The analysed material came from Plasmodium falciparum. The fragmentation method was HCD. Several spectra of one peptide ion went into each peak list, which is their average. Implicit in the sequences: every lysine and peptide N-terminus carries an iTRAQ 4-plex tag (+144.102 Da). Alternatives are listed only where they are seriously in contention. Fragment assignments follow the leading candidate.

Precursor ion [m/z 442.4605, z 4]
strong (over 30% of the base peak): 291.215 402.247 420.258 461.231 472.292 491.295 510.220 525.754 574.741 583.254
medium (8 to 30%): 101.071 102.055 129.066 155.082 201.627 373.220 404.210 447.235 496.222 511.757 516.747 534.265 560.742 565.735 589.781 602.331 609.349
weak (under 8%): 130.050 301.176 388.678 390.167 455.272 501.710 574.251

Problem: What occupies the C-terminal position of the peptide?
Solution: That is lysine (K).

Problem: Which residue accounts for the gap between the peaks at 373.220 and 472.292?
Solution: Between the peaks lies a gap of 99.072, matching valine (V), for which the residue mass is 99.068.

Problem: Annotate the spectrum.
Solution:
291.215 → y1 +K
420.258 → y2 +E
491.295 → y3 +A
373.220 → b2 +EV
472.292 → b3 +V
609.349 → b4 +H
388.678 → b5++ +S[+79.9663]
510.220 → b7++ +EN
574.741 → b8++ +E
402.247 → y2-H2O
201.627 → y2-H2O++
602.331 → y4-NH3
301.176 → y4-H2O++
404.210 → b6-H3PO4++
461.231 → b7-H3PO4++
501.710 → b7-NH3++
525.754 → b8-H3PO4++
565.735 → b8-H2O++
589.781 → b9-H3PO4++
101.071 → immonium Q
102.055 → immonium E

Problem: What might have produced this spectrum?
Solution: EVVHS[+79.9663]ENEQAEK
Confidence in the match: very strong

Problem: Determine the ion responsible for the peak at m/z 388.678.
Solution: m/z: 388.678 | Ion: b5++ | Description: the first 5 residues (EVVHS), charge 2+

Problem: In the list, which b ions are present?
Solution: b2, b3, b4, b5, b7 and b8.

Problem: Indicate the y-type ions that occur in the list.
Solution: y1, y2 and y3.